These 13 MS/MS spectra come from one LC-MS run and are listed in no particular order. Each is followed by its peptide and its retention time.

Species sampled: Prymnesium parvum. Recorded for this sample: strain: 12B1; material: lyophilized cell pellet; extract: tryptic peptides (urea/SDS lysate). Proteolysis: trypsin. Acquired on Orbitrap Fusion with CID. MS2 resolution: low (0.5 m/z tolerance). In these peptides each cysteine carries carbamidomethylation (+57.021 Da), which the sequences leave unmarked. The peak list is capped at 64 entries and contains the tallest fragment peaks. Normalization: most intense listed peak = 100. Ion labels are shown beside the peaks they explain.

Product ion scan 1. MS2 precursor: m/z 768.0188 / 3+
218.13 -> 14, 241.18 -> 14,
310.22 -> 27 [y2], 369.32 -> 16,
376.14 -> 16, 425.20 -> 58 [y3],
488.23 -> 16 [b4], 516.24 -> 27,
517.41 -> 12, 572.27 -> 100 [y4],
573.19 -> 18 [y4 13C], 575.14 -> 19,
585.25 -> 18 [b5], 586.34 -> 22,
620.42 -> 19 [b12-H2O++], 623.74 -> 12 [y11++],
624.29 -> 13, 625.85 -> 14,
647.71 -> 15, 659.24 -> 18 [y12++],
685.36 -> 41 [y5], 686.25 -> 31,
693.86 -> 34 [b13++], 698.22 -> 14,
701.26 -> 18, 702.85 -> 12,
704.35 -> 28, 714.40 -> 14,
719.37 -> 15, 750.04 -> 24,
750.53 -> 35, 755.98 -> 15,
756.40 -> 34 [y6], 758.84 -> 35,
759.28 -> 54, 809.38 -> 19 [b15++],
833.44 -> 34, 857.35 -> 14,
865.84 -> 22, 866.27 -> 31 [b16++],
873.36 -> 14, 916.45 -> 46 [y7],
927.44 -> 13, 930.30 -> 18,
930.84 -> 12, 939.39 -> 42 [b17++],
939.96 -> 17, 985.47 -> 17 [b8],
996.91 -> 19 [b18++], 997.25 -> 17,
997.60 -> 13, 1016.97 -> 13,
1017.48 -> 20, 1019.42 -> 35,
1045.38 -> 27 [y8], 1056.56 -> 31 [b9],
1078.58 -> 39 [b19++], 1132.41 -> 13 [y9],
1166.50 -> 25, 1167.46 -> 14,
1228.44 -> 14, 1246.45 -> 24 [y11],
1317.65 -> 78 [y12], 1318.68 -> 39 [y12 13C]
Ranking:
1) DKPM[+15.9949]PWTLAGGSECALFDYK, probability 99%
RT (min): 102.5

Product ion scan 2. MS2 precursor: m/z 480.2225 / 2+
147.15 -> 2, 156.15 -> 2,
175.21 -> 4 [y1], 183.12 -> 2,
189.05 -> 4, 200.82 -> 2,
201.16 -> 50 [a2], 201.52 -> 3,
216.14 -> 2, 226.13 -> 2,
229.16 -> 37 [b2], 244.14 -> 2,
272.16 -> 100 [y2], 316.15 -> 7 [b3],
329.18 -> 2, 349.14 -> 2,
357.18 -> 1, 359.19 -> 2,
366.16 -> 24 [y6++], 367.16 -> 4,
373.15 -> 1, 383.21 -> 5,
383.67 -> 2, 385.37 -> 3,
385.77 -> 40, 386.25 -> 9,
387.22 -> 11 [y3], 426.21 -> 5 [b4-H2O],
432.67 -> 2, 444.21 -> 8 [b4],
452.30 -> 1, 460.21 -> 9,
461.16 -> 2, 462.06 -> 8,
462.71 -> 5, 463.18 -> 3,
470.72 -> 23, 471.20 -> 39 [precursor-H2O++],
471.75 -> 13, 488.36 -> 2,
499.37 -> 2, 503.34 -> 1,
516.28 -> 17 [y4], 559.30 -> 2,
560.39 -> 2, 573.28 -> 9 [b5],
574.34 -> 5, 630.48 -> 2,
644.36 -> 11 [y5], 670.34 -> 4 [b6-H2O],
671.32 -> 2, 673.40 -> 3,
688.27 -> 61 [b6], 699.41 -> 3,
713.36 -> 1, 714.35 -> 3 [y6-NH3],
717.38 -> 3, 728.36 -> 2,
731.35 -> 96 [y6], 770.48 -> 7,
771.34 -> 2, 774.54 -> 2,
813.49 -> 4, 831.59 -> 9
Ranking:
1) DISQEDPR, probability 99%
RT (min): 24.3

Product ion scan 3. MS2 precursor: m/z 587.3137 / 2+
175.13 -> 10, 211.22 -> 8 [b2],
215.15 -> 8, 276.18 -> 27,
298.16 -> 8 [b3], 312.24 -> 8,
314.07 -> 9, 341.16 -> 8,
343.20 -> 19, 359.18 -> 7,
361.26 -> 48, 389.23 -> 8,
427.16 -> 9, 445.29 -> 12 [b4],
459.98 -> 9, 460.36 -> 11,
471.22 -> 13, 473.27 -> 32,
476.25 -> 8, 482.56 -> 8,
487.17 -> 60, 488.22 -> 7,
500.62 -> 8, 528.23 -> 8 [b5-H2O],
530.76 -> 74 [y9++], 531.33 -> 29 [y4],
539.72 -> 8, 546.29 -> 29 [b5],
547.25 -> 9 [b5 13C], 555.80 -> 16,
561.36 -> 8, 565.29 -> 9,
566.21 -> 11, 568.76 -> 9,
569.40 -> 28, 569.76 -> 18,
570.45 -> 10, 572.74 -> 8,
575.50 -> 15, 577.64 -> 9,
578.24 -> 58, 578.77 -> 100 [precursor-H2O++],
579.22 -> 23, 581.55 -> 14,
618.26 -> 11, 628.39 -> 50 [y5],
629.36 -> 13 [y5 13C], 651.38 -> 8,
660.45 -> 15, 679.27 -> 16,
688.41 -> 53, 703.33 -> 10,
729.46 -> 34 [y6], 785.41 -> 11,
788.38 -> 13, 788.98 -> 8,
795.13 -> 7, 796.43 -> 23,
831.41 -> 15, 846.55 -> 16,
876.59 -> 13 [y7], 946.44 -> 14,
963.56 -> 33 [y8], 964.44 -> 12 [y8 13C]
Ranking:
1) LPSFTPQQQK, probability 99%
RT (min): 54.8

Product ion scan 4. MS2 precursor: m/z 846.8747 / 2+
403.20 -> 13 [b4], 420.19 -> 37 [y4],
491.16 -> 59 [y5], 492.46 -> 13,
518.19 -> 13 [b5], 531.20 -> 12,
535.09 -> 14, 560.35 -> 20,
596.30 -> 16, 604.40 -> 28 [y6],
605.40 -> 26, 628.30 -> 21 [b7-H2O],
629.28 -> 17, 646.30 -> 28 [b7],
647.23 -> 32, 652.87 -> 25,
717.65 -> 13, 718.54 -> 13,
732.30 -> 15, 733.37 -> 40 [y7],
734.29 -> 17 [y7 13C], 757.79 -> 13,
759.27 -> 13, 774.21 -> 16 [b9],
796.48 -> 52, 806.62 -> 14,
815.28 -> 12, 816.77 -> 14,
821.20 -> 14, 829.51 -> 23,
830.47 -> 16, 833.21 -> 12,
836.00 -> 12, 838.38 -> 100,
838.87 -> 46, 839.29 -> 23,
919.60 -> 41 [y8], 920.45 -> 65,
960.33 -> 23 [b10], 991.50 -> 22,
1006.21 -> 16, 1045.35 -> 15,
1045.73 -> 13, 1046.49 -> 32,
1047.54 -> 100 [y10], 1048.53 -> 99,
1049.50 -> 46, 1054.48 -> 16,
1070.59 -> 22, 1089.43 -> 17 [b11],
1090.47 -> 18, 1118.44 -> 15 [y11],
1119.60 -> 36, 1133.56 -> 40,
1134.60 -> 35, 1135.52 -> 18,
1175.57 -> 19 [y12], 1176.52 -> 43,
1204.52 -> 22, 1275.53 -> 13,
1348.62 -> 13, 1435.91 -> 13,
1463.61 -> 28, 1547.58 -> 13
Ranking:
1) VMDGDGAGAWELADASK, probability 99%
RT (min): 82.9

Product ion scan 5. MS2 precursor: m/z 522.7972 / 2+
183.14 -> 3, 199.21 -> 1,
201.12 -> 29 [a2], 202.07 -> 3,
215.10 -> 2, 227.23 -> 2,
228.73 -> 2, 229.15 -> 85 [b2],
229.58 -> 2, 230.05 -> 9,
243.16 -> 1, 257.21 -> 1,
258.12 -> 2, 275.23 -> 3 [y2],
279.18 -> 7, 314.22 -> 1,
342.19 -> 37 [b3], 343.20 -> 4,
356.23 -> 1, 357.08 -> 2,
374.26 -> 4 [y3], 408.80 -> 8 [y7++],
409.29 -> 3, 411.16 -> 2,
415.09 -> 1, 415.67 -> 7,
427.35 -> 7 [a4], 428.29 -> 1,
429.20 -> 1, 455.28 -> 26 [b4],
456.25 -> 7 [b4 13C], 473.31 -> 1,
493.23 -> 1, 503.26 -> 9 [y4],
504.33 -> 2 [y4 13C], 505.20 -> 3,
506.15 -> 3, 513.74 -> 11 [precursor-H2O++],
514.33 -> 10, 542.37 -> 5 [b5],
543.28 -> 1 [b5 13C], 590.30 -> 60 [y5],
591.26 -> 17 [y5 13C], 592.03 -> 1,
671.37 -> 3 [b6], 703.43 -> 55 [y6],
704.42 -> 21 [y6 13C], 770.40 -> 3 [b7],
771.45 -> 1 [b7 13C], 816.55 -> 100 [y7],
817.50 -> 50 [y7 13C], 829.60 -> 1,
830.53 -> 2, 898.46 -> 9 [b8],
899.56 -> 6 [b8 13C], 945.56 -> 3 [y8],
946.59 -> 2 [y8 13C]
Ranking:
1) VEILSEVQK, probability 99%
RT (min): 60.1

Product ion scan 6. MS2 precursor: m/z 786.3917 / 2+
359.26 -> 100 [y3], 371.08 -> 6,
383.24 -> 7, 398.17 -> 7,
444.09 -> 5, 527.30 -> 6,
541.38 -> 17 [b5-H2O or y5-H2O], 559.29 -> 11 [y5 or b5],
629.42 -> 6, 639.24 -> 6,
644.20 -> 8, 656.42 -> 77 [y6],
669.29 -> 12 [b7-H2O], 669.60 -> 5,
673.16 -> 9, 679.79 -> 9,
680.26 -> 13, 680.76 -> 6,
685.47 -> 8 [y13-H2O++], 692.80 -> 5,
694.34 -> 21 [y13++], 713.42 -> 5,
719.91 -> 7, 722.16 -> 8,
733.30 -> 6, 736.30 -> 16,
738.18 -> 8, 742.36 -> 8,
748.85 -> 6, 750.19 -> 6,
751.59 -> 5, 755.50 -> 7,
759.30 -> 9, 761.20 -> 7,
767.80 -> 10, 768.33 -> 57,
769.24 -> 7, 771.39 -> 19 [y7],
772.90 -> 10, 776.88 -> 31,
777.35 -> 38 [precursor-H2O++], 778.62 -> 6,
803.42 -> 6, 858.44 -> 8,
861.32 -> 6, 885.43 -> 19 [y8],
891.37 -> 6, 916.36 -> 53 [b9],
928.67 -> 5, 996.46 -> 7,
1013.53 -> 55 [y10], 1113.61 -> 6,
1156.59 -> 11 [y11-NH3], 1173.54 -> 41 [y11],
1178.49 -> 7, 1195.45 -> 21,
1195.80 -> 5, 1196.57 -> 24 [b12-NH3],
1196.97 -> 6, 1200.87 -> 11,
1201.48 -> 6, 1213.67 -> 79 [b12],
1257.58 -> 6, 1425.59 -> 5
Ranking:
1) LATLCGANDPSLPSR, probability 99%
RT (min): 67.0

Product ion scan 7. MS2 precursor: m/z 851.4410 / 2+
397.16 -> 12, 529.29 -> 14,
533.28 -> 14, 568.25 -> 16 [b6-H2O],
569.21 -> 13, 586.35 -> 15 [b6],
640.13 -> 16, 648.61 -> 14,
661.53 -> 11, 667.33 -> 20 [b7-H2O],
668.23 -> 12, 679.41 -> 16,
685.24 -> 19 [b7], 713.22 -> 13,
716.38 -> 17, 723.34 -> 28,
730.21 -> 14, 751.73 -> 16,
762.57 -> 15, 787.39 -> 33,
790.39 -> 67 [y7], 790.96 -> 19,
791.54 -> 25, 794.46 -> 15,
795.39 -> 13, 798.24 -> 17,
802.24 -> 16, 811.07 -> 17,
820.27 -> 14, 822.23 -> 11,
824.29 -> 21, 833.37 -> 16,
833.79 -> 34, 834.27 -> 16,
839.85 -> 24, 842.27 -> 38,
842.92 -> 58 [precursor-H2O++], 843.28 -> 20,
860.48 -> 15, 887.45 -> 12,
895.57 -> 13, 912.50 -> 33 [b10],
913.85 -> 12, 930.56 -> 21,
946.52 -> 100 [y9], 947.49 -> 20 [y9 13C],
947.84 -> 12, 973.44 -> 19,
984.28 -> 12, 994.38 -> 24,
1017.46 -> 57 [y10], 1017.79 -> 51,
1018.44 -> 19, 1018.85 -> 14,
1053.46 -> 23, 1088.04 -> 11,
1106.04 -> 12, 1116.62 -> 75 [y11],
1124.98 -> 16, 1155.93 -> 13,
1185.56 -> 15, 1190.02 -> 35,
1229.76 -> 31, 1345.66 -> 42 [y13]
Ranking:
1) VGSINDVAGVELCGALK, probability 99%
RT (min): 92.6

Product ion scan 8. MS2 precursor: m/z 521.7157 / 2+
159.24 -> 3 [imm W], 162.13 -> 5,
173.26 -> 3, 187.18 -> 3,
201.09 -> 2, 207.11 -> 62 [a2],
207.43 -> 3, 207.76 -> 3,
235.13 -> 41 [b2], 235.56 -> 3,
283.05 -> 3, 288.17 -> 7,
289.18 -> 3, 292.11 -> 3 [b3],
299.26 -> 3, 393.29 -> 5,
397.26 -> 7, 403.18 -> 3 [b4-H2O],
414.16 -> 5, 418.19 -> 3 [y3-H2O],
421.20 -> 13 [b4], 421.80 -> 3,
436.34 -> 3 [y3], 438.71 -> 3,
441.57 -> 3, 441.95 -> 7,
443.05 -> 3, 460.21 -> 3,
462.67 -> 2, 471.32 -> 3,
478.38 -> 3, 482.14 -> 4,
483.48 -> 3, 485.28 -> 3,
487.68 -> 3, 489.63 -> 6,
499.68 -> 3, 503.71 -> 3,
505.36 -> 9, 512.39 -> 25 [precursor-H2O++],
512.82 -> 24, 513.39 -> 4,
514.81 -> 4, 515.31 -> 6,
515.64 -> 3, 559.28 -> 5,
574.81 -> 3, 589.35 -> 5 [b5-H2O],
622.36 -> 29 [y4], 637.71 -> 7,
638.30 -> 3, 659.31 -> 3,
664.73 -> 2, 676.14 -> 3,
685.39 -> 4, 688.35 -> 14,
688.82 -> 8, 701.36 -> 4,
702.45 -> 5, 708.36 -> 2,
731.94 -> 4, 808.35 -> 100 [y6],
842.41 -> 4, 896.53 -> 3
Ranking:
1) SFGEWCEK, probability 99%
RT (min): 58.8

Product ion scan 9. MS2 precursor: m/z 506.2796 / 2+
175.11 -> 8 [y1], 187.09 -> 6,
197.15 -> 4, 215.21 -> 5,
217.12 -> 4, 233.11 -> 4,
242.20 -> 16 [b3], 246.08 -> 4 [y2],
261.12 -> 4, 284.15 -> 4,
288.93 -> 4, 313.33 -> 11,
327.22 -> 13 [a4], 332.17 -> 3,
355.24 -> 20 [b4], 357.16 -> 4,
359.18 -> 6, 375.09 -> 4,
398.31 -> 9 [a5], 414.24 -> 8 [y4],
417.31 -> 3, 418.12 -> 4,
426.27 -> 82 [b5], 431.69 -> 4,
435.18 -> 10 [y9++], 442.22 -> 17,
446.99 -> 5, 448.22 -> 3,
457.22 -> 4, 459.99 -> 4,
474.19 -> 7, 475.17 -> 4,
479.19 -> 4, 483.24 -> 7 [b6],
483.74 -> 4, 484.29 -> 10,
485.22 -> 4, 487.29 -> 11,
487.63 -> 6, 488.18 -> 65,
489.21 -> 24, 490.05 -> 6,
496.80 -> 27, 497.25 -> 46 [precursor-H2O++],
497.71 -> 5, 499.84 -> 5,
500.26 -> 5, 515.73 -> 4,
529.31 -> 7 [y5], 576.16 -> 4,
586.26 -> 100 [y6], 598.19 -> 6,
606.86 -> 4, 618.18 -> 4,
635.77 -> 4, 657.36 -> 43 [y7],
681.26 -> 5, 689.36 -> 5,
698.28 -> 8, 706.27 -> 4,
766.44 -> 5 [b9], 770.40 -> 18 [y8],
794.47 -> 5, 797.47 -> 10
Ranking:
1) AAVIAGDPAAR, probability 99%
RT (min): 34.5

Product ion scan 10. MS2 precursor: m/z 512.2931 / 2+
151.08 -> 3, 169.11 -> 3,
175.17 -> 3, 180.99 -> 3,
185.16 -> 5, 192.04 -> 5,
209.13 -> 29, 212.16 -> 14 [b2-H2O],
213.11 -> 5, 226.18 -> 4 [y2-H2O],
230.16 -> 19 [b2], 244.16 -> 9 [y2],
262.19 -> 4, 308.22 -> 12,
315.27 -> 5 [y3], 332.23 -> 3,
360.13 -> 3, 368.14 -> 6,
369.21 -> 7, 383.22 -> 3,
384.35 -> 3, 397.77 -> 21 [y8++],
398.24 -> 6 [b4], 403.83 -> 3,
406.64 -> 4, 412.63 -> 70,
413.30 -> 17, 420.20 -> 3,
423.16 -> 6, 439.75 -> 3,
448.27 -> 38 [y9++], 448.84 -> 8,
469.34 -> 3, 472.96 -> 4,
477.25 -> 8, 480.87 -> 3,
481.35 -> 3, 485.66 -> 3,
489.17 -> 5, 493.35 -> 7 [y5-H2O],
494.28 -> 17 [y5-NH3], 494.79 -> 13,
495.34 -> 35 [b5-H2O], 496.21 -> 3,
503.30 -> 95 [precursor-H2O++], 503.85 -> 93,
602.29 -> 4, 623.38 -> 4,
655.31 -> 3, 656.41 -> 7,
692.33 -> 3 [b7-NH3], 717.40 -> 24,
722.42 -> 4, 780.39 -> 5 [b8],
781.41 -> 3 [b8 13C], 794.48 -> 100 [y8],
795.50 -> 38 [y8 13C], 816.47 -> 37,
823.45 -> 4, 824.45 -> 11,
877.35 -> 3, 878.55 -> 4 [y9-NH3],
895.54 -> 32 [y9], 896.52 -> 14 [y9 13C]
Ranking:
1) KTPADVPAPK, probability 99%
RT (min): 19.0

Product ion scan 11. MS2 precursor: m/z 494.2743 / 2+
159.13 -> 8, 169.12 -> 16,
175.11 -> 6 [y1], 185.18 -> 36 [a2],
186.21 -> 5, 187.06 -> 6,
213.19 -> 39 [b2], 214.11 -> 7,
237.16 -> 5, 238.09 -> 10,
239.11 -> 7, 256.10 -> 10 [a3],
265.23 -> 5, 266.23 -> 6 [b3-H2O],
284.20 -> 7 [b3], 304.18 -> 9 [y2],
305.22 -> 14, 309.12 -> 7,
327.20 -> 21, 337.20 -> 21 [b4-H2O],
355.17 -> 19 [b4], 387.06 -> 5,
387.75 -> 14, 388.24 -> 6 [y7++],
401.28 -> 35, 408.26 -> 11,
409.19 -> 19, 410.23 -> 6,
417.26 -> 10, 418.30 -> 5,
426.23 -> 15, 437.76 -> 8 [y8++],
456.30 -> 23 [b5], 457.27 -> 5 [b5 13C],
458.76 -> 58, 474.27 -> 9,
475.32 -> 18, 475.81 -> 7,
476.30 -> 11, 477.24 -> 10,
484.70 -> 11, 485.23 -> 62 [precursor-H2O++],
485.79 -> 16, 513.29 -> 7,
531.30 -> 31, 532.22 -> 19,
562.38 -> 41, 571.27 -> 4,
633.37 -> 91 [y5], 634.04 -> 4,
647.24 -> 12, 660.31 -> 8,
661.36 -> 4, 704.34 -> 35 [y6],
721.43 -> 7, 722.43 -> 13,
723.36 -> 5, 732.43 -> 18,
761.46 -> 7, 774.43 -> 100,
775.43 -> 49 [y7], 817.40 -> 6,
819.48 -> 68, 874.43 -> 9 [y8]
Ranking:
1) LVAATLDER, probability 98%
RT (min): 33.4

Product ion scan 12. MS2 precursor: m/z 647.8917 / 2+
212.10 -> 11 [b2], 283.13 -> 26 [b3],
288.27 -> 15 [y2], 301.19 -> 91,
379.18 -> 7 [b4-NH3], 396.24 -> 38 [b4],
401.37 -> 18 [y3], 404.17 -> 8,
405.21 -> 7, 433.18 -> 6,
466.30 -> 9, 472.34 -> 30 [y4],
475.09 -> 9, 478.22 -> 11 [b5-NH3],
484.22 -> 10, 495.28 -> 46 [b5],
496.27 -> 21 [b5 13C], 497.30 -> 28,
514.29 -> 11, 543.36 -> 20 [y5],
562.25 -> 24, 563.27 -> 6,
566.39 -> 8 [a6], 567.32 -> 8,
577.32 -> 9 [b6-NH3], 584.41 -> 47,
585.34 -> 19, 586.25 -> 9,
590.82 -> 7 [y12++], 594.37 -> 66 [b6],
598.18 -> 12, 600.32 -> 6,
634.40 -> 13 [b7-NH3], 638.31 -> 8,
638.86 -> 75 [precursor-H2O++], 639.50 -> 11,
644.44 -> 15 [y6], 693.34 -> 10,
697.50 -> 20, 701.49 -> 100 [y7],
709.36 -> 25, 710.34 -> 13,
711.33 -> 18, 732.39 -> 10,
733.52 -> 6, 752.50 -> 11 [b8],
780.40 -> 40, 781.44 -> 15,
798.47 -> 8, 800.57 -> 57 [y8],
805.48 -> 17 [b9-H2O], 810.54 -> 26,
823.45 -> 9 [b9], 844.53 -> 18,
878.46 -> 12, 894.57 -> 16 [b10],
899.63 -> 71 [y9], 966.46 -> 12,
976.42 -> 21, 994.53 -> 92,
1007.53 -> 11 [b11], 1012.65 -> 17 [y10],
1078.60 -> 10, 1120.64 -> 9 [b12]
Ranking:
1) NPAIVVGTAALLR, probability 99%
RT (min): 89.6

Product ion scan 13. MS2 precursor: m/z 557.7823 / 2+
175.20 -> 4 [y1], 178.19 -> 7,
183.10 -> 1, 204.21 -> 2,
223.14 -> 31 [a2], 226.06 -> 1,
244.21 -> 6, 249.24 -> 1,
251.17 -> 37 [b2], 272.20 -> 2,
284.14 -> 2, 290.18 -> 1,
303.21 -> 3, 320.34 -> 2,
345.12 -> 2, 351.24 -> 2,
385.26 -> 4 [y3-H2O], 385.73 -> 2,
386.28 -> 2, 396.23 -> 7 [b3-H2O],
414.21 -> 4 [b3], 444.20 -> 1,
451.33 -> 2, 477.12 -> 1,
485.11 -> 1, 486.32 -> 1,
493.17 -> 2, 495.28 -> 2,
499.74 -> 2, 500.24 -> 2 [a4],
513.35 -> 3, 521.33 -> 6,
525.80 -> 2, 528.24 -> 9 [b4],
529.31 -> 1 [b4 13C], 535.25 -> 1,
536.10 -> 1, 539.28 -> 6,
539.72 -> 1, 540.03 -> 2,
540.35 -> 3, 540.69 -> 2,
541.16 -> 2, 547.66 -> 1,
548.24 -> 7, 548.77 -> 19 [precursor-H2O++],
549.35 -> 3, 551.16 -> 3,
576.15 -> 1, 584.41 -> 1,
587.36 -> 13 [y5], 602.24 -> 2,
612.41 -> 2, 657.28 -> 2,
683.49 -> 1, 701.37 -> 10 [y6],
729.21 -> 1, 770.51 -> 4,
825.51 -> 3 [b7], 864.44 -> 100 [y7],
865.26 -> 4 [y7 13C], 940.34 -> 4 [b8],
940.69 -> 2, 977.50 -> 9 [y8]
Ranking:
1) HIYNPSIDR, probability 99%
RT (min): 33.6